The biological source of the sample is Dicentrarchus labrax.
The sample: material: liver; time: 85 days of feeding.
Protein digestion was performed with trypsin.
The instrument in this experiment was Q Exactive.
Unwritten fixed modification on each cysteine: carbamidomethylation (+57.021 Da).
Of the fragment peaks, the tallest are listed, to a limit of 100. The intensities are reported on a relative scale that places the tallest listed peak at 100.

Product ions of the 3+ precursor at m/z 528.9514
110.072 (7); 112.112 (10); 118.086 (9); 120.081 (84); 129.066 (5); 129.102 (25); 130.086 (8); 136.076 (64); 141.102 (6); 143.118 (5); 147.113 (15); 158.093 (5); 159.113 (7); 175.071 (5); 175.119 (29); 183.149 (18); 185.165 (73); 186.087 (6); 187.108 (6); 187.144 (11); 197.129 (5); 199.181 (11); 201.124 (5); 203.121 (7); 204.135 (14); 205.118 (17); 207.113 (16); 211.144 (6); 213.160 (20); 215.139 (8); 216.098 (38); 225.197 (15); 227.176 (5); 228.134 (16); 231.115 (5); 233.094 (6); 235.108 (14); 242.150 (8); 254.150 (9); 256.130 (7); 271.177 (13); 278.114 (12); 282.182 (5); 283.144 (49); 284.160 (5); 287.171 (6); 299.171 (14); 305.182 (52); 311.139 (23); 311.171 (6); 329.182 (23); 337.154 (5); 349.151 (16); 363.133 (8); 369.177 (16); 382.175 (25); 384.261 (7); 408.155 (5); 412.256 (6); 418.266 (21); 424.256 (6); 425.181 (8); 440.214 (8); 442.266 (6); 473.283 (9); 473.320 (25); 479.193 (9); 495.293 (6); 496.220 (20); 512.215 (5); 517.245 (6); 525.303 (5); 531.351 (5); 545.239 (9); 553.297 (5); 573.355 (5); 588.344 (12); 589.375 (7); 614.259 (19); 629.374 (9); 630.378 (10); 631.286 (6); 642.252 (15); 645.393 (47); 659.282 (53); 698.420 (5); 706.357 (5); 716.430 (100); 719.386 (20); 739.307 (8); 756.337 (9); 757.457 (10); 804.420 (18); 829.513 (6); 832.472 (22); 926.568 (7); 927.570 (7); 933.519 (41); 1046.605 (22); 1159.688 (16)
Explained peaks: y1 at 147.113, y2 at 204.135, y3 at 305.182, y4 at 418.266, y5 at 531.351, y7 at 645.393, y8 at 716.430, y9 at 829.513, y10 at 926.568, y14++ at 719.386, b2 at 311.139, b3 at 382.175, b4 at 545.239, b5 at 659.282, b6 at 756.337, y1-H2O at 129.102, y1-NH3 at 130.086, y2-NH3 at 187.108, y3-H2O at 287.171, y4-NH3++ at 201.124, y8-H2O at 698.420, b5-NH3 at 642.252, b6-NH3 at 739.307, a2 at 283.144, a4 at 517.245, a5 at 631.286, internal AG at 129.066, internal PL-CO at 183.149, internal AGG at 186.087, internal LT-CO at 187.144, internal LT-H2O at 197.129, internal LL-CO at 199.181, internal YA-CO at 207.113, internal PL at 211.144, internal LT at 215.139, internal LL at 227.176, internal GGL at 228.134, internal YA at 235.108, internal LAG at 242.150, internal YN at 278.114, internal PLA at 282.182, internal LAGG at 299.171, internal AYN at 349.151, internal YAYN at 512.215, Imm-F at 120.081, Imm-Y at 136.076, y10 13C at 927.570
Peptide call: FYAYNPLAGGLLTGK
P(correct): 0.99
Alternatives: none found
Modifications: none; Formula: C76H113N17O20; Monoisotopic mass: 1583.8348 Da; Share of listed intensity explained: 57%; Bond coverage: 13 of 14; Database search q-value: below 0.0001; Protein's organism: Dicentrarchus labrax; Measured neutral mass: 1583.832 Da